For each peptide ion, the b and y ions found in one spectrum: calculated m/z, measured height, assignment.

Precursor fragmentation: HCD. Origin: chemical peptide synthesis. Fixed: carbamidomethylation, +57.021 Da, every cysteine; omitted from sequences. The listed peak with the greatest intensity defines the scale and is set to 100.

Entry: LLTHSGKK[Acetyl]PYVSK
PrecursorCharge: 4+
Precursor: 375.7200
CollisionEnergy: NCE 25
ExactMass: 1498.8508
mz_values: [147.113,227.175,234.145,297.168,333.213,382.221,391.552,425.235,446.269,462.930,474.779,496.277,518.295,584.330,586.825,593.329,637.349,763.435,1035.583]
intensity_values: [8.0,4.0,8.0,13.0,7.0,8.0,35.0,63.0,4.0,100.0,4.0,4.0,34.0,2.0,25.0,36.0,15.0,4.0,2.0]
ion: ["y1","b2","y2","y5^2","y3","y6^2","y10^3","y11^3","y7^2","y12^3","y8^2","y4","y9^2","b10^2","y10^2","y5","y11^2","y6","y9"]

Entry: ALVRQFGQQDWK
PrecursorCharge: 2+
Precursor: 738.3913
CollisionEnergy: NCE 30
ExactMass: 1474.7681
mz_values: [147.113,185.128,333.192,440.298,448.219,572.299,715.425,761.358,772.446,900.505,1028.564,1143.591,1329.670]
intensity_values: [19.0,9.5,76.2,4.8,9.5,4.8,14.3,9.5,4.8,14.3,9.5,100.0,14.3]
ion: ["y1","b2","y2","b4","y3","b10^2","b6","y6","b7","b8","b9","b10","b11"]

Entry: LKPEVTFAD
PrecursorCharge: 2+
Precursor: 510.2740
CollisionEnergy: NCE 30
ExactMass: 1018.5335
mz_values: [134.045,205.082,242.186,334.703,352.150,408.237,443.755,453.198,468.282,552.266,567.350,668.398,778.362,815.466,886.503,906.457]
intensity_values: [100.0,96.0,48.0,5.0,12.0,8.0,4.0,9.0,4.0,3.0,8.0,30.0,35.0,46.0,14.0,6.0]
ion: ["y1","y2","b2","b6^2","y3","b7^2","b8^2","y4","b4","y5","b5","b6","y7","b7","b8","y8"]

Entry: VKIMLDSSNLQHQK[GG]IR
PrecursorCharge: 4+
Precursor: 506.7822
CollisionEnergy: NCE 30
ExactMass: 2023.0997
mz_values: [175.119,228.171,288.203,293.193,341.255,346.205,350.707,394.223,398.233,442.241,462.262,472.295,518.804,530.341,575.826,585.379,619.342,642.351,658.399,662.858,700.406,720.371,776.913,787.438,795.458,842.433,874.470,898.975,923.517,988.513,1036.601]
intensity_values: [15.0,13.0,9.0,2.0,10.0,3.0,8.0,5.0,21.0,3.0,10.0,22.0,35.0,12.0,70.0,9.0,73.0,20.0,30.0,100.0,14.0,83.0,26.0,6.0,37.0,15.0,3.0,4.0,15.0,4.0,2.0]
ion: ["y1","b2","y2","b5^2","b3","y7^3","b6^2","b7^2","y5^2","y10^3","y6^2","b4","y7^2","y3","y8^2","b5","y9^2","y15^3","y4","y10^2","b6","y11^2","y12^2","b7","y5","y13^2","b8","y14^2","y6","b9","y7"]

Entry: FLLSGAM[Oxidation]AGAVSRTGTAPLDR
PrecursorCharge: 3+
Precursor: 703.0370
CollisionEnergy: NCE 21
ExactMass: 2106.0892
mz_values: [175.119,261.160,374.244,461.276,493.773,500.283,518.297,537.289,571.320,586.823,589.334,622.341,650.852,672.367,686.371,718.372,736.370,759.888,795.407,807.407,823.918,867.434,923.976,980.518,1034.534]
intensity_values: [2.0,55.0,18.0,9.0,2.0,2.0,2.0,6.0,2.0,3.0,2.0,2.0,9.0,1.0,9.0,2.0,2.0,14.0,11.0,2.0,42.0,100.0,81.0,3.0,1.0]
ion: ["y1","b2","b3","b4","y9^2","y4","b5","y10^2","y5","y11^2","b6","y12^2","y13^2","y6","y14^2","b15^2","b7","y15^2","y16^2","b8","y17^2","y18^2","y19^2","y20^2","b11"]

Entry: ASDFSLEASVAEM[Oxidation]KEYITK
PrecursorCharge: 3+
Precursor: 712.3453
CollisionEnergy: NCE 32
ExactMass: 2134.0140
mz_values: [147.113,159.076,248.160,274.103,361.245,421.172,464.744,508.204,524.308,564.784,614.318,653.350,657.834,693.353,750.330,757.874,781.445,814.416,857.932,928.481,931.466,988.980,1032.496,1057.523,1128.561,1227.629,1314.661,1385.698,1514.741]
intensity_values: [31.0,65.5,96.5,93.1,20.7,5.7,4.6,4.6,28.7,17.2,11.5,24.1,28.7,54.0,3.4,62.1,17.2,64.4,100.0,17.2,32.2,26.4,12.6,31.0,74.7,17.2,34.5,21.8,10.3]
ion: ["y1","b2","y2","b3","y3","b4","y7^2","b5","y4","y9^2","y10^2","y5","y11^2","y12^2","b7","y13^2","y6","y14^2","y15^2","y7","y16^2","y17^2","y18^2","y8","y9","y10","y11","y12","y13"]

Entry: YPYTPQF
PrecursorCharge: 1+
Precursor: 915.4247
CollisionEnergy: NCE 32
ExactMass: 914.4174
mz_values: [261.123,294.145,391.198,424.187,492.245,525.234,622.287,750.346,752.361]
intensity_values: [35.0,15.0,100.0,16.0,19.0,43.0,2.0,3.0,6.0]
ion: ["b2","y2","y3","b3","y4","b4","b5","b6","y6"]

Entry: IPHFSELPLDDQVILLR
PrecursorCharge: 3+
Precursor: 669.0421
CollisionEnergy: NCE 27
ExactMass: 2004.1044
mz_values: [175.119,211.144,257.689,288.203,307.223,348.203,356.177,371.253,401.287,412.719,428.766,461.245,495.271,514.371,517.787,575.301,591.348,613.440,632.814,647.890,696.843,711.346,741.498,746.378,802.920,824.430,856.525,921.483,971.552,1034.567,1084.636,1149.594,1181.689,1264.621,1392.679,1491.748]
intensity_values: [13.0,8.0,1.0,16.0,1.0,2.0,3.0,1.0,37.0,4.0,1.0,32.0,3.0,100.0,5.0,8.0,47.0,57.0,11.0,2.0,20.0,33.0,17.0,14.0,4.0,81.0,19.0,4.0,41.0,11.0,10.0,6.0,7.0,5.0,5.0,1.0]
ion: ["y1","b2","y4^2","y2","y5^2","b3","b6^2","y6^2","y3","b7^2","y7^2","b8^2","b4","y4","b9^2","b10^2","y10^2","y5","b11^2","y11^2","b12^2","b6","y6","b13^2","b14^2","b7","y7","b8","y8","b9","y9","b10","y10","b11","b12","b13"]

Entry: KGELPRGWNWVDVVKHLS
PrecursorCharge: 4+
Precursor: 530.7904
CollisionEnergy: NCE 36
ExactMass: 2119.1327
mz_values: [106.050,110.071,186.124,219.134,292.182,315.166,341.206,341.716,356.193,399.229,399.552,408.881,428.250,448.764,462.756,484.288,513.269,519.778,583.356,598.825,612.817,634.676,662.352,664.687,672.371,682.425,719.865,720.375,769.399,797.452,896.520,1038.548]
intensity_values: [38.0,28.0,3.0,16.0,5.0,6.0,2.0,12.0,41.0,9.0,31.0,4.0,5.0,5.0,5.0,22.0,4.0,100.0,20.0,44.0,61.0,10.0,6.0,5.0,3.0,11.0,31.0,23.0,7.0,42.0,5.0,6.0]
ion: ["y1","imm H","b2","y2","y5^2","b3","b6^2","y6^2","y3","y7^2","y10^3","b10^3","b4","y8^2","b8^2","y4","b13^3","b9^2","y5","y10^2","b10^2","b16^3","b11^2","y17^3","b17^3","y6","b12^2","y12^2","b13^2","y7","y8","b9"]

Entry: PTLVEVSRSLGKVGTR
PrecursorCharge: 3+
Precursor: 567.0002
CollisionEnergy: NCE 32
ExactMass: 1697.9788
mz_values: [175.119,199.108,312.192,333.188,411.260,432.257,441.756,485.272,487.299,530.815,540.303,580.349,617.373,634.372,644.870,694.404,750.946,801.470,817.489]
intensity_values: [5.0,28.0,13.0,2.0,5.0,4.0,1.0,3.0,1.0,7.0,2.0,21.0,5.0,2.0,60.0,70.0,100.0,76.0,2.0]
ion: ["y1","b2","b3","y3","b4","y4","b8^2","b9^2","y9^2","y10^2","b5","y11^2","y6","b12^2","y12^2","y13^2","y14^2","y15^2","y8"]

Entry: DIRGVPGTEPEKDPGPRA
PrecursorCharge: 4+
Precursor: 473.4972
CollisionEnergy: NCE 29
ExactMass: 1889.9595
mz_values: [229.118,249.145,271.158,306.659,319.685,322.838,343.209,348.195,370.706,385.219,398.719,400.230,427.226,435.227,442.241,450.893,463.241,483.754,497.283,541.309,548.275,554.957,598.799,612.310,627.310,675.836,695.383,697.849,740.405,796.431,869.448,925.474,966.500]
intensity_values: [2.0,17.0,2.0,2.0,5.0,16.0,7.0,2.0,4.0,2.0,5.0,7.0,2.0,9.0,10.0,38.0,2.0,64.0,100.0,70.0,3.0,2.0,3.0,6.0,12.0,18.0,10.0,3.0,8.0,7.0,2.0,4.0,5.0]
ion: ["b2","y5^2","b5^2","y6^2","b6^2","y9^3","y3","b7^2","y7^2","b3","b8^2","y4","b12^3","y8^2","b4","y13^3","b9^2","y9^2","y5","b5","y10^2","y16^3","y11^2","y6","y12^2","y13^2","b7","b13^2","y7","b8","y8","b9","y9"]

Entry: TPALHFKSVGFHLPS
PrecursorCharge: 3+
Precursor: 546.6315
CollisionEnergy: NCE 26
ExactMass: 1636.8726
mz_values: [106.050,199.108,203.103,270.145,316.187,383.229,398.229,441.745,486.269,519.790,520.288,559.803,593.324,600.314,628.333,657.336,661.854,667.356,684.875,718.396,720.393,756.404,768.920,843.436]
intensity_values: [5.0,6.0,100.0,6.0,7.0,5.0,8.0,4.0,2.0,2.0,4.0,3.0,3.0,1.0,5.0,5.0,24.0,3.0,2.0,58.0,15.0,2.0,9.0,4.0]
ion: ["y1","b2","y2","b3","y3","b4","b7^2","b8^2","y9^2","b10^2","b5","y10^2","b11^2","y5","y11^2","y6","b12^2","b6","y12^2","b13^2","y13^2","y7","y14^2","y8"]